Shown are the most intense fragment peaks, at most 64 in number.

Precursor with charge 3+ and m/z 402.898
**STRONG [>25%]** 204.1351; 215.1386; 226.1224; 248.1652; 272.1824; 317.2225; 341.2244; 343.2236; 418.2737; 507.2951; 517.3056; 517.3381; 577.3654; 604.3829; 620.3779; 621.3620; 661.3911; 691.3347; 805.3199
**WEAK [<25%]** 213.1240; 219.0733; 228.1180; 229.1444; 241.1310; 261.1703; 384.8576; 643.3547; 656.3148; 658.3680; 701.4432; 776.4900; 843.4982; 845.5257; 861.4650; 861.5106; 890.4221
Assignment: TLMSLGSVAVTK - 0.99
Elemental formula: C52H95N13O17S | Calculated mass: 1205.6690 Da | Matched intensity: 30% | Cleavages seen: 7 of 11 | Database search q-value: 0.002 | Precursor neutral mass: 1205.672 Da | Stretches of unproven order: T1-L2, S4-L5, A9-V10, T11-K12
Peaks accounted for: 215.1386 -> b2; 248.1652 -> y2; 418.2737 -> y4; 517.3381 -> y5; 604.3829 -> y6; 661.3911 -> y7; 843.4982 -> y9-H2O; 861.5106 -> y9

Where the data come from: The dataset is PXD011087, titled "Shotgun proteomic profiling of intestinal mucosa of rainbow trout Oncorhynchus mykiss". The biological material was derived from Oncorhynchus mykiss. The sample: material: posterior intestinal mucosa; treatment: mock exposure (sterile tryptic soya broth); time: 3 days post exposure; extract: FASP tryptic digest. Digestion protease: trypsin. Instrument for these spectra: TripleTOF 5600.